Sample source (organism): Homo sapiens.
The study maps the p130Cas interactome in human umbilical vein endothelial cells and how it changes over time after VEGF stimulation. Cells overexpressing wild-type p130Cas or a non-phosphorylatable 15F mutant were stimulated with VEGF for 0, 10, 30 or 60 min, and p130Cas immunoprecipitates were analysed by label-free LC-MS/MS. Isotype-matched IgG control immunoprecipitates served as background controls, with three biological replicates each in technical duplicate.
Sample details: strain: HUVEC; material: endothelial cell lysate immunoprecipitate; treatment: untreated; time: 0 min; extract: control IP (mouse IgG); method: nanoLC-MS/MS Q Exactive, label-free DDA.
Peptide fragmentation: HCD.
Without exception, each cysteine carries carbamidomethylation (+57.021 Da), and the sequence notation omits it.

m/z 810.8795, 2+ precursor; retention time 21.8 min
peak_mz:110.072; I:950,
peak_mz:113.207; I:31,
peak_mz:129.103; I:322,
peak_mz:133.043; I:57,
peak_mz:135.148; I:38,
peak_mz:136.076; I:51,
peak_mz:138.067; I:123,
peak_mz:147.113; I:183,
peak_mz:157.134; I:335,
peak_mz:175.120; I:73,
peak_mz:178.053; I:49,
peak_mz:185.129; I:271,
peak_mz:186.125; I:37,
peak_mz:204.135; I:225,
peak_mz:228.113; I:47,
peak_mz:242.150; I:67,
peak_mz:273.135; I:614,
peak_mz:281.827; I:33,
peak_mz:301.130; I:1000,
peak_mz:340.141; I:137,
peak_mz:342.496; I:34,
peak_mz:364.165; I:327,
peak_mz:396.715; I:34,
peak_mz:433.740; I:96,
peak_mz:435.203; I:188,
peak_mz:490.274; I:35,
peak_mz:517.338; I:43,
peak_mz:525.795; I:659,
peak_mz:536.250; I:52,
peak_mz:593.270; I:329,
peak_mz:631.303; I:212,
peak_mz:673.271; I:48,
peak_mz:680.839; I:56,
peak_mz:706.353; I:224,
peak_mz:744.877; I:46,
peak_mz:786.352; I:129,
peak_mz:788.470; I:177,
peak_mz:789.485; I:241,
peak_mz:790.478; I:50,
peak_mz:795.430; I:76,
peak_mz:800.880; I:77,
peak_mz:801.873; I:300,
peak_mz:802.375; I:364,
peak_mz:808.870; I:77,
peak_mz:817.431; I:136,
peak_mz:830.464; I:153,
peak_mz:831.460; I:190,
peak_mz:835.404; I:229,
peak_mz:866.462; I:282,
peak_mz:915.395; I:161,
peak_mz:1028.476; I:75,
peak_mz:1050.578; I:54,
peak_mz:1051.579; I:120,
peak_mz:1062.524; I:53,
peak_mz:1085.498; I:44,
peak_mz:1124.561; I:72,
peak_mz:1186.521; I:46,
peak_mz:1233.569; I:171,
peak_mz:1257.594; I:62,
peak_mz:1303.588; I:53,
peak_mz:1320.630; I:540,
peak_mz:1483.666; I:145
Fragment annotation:
  147.113 y1
  204.135 y2
  364.165 y3
  435.203 y4
  536.250 y5
  593.270 y6
  706.353 y7
  835.404 y8
  1062.524 y10
  1233.569 y12
  1320.630 y13
  1483.666 y14
  301.130 b2
  673.271 b6
  786.352 b7
  915.395 b8
  1028.476 b9
  1085.498 b10
  1257.594 b12
  129.103 y1-18
  186.125 y2-18
  1303.588 y13-17
  273.135 a2
  801.873 precursor-18^2+
  802.375 precursor-17^2+
  110.072 imm H
  133.043 imm C(cam)
  136.076 imm Y
Suggested sequence: HYSGNNIELGTACGK, probability 99%
PTMs: only the fixed ones
Molecular formula: C67H105N21O24S
Error: +5.1 ppm
Bond coverage: 13 of 14
Protein match: Large ribosomal subunit protein eL30 (RPL30, P62888)
Species: Homo sapiens
Precursor neutral mass: 1619.744 Da
Order taken from the database: G4-N5